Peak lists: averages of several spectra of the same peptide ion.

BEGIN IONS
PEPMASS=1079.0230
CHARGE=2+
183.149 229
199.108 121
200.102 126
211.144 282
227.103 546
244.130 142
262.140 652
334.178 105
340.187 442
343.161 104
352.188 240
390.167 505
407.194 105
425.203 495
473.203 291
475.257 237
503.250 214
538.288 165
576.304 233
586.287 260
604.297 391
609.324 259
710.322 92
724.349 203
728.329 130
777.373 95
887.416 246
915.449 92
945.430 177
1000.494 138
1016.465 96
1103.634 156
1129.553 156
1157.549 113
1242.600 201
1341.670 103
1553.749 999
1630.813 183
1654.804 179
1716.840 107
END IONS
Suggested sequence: LPEYTPDVNQLYDALYN[Deamidated]K
Match confidence: 99%
Modifications: deamidation on N17; Calculated monoisotopic mass: 2156.0314 Da; Protein: Glycerophosphodiester phosphodiesterase, periplasmic (glpQ, P09394); Taxon: Escherichia coli; Order taken from the database: L1-P2, P6-D7, N9-Q10, N17-K18
Annotated peaks:
  183.149 a2
  199.108 internal TP
  211.144 b2
  227.103 internal PE
  244.130 y2-H2O
  262.140 y2
  340.187 b3
  390.167 internal PEY
  407.194 y3-H2O
  425.203 y3
  475.257 a4
  503.250 b4
  538.288 y4
  576.304 a5
  586.287 b5-H2O
  604.297 b5
  609.324 y5
  724.349 y6
  777.373 y13²⁺
  887.416 y7
  915.449 b8
  1000.494 y8
  1129.553 a10
  1157.549 b10
  1242.600 y10
  1341.670 y11
  1553.749 y13
  1654.804 y14

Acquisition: Sample origin: Escherichia coli. Ions fragmented via HCD.